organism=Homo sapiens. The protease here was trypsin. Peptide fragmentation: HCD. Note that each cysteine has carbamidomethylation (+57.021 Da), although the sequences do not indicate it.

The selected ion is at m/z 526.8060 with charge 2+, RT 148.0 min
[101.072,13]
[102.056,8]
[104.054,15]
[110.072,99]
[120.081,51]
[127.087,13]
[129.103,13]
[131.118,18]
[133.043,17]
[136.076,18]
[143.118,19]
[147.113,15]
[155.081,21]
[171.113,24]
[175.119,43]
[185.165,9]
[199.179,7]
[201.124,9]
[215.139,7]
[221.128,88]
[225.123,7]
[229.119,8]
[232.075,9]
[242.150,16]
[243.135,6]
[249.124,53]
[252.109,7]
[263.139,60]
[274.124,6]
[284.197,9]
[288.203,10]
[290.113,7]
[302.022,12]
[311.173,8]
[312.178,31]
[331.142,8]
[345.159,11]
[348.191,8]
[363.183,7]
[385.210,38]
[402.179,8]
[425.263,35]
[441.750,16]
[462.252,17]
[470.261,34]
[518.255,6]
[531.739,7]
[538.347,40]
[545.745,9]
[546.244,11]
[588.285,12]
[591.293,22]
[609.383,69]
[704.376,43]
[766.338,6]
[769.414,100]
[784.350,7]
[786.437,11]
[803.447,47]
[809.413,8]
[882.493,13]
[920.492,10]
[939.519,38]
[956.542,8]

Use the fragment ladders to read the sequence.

The precursor at m/z 526.8060, charge 2+, has a neutral mass of 1051.597 Da.

y series | from C-terminus | start H2O + H+ (19.018):
y1 175.119: +156.101 = R
y2 312.178: +137.059 = H
y3 425.263: +113.085 = L/I
y4 538.347: +113.084 = L/I
y5 609.383: +71.036 = A
y6 769.414: +160.031 = C(+57.02)
y7 882.493: +113.079 = L/I
y8 939.519: +57.026 = G
From the last y ion to the intact peptide (MH+): 113.09 = L/I

The b ions, taken from the N-terminus, build up from a proton (1.007):
b2 171.113: +170.106 = a gap, perhaps A + V, or G + L/I
b3 284.197: +113.084 = L/I

The peptide comes out as LGLCALIHR, calculated mass 1051.596 Da. These steps cannot tell L from I.

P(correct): 0.99
Annotation: 769.414 is y6, 110.072 is immonium H, 609.383 is y5, 175.119 is y1, 538.347 is y4, 385.210 is y6^2, 939.519 is y8, 425.263 is y3, 470.261 is y8^2, 312.178 is y2, 171.113 is b2, 143.118 is a2, 133.043 is immonium C(cam), 441.750 is y7^2, 882.493 is y7, 345.159 is internal LCA, 232.075 is internal CA, 284.197 is b3, 402.179 is internal GLCA, 331.142 is internal GLC, 274.124 is internal LC